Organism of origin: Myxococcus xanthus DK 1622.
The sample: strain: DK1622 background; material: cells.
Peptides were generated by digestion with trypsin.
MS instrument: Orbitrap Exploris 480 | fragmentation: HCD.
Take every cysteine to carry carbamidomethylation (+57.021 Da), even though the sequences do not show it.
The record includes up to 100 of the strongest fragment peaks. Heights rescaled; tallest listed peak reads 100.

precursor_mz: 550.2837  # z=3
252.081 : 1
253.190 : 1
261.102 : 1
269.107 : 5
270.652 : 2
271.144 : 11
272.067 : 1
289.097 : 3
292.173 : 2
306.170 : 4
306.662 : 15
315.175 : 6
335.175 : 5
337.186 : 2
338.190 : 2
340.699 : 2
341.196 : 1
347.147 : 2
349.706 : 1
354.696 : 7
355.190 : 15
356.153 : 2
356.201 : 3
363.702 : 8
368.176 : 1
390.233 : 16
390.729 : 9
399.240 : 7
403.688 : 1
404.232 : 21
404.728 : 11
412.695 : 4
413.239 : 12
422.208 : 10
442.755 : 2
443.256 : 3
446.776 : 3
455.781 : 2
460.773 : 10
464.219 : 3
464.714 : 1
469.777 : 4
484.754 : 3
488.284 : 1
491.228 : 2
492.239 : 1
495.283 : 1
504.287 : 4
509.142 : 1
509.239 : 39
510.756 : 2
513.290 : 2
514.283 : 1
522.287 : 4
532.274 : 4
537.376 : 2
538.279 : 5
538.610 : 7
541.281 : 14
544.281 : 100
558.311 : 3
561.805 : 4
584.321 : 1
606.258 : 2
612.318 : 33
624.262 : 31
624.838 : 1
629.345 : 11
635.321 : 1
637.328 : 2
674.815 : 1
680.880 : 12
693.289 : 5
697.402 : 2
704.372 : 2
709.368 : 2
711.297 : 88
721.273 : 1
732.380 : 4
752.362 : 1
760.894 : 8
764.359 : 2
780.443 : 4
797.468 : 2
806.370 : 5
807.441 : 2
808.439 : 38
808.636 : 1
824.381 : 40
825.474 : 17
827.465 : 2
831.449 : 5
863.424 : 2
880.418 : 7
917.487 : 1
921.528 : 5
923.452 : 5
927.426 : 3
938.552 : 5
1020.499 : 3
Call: no peptide assigned
Measured neutral mass: 1647.829 Da